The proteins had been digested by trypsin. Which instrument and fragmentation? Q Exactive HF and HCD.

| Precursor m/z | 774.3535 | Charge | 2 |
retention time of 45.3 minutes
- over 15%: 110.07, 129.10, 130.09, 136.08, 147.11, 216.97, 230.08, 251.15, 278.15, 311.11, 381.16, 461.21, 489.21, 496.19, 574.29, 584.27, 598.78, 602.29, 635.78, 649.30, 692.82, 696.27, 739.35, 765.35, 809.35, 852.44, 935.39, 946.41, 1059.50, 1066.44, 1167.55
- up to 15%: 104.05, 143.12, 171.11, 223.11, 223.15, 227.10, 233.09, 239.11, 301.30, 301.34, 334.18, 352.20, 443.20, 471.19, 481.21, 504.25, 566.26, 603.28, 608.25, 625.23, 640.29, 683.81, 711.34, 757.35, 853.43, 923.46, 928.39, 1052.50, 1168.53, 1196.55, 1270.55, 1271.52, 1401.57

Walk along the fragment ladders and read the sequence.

A neutral mass of 1546.692 Da follows from the precursor at m/z 774.3535 with charge 2+.

The y ions, taken from the C-terminus, build up from water plus a proton (19.018):
y1 147.11: +128.09 = K
y2 278.15: +131.04 = M
y3 381.16: +103.01 = C
y4 496.19: +115.03 = D
y5 625.23: +129.04 = E
y6 696.27: +71.04 = A
y7 809.35: +113.08 = L/I
y8 946.41: +137.06 = H
y9 1059.50: +113.09 = L/I
y10 1196.55: +137.05 = H
Whole peptide (MH+) minus the last y ion: 351.15 = residues left unassigned

With a proton (1.007) as the starting point, the b ladder from the N-terminus reads:
b? 489.21: +488.20 = residues left unassigned
b? 602.29: +113.08 = L/I
b? 739.35: +137.06 = H
b? 852.44: +113.09 = L/I
b? 923.46: +71.02 = A
b? 1167.55: +244.09 = a mass that would fit M(+15.99) + P
b? 1270.55: +103.00 = C
MH+ less water exceeds the last b ion by 259.14, corresponding to a mass that would fit K + M

Putting the steps together: [gap 351.15]HLHLAEDCMK. This is not a full sequence. L = Leu or Ile.

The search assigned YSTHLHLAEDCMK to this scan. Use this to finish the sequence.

YST accounts for the 351.15 gap (calc. 351.143).
The whole peptide comes to 1546.691 Da, against 1546.692 measured.

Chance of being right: 99%
What each peak is: imm(M) 104.05 | imm(H) 110.07 | y1-H2O 129.10 | y1-NH3 130.09 | imm(Y) 136.08 | y1 147.11 | a2 223.11 | int HL-CO 223.15 | b2-H2O 233.09 | int TH 239.11 | int HL 251.15 | y2 278.15 | int THL 352.20 | y3 381.16 | a4 461.21 | b4 489.21 | y4 496.19 | a5 574.29 | b10^2 584.27 | y10^2 598.78 | b5 602.29 | y5 625.23 | b11^2 635.78 | y11^2 649.30 | y12^2 692.82 | y6 696.27 | b6 739.35 | precursor-H2O^2 765.35 | y7 809.35 | b7 852.44 | b8 923.46 | y8 946.41 | y9 1059.50 | b10 1167.55 | y10 1196.55 | b11 1270.55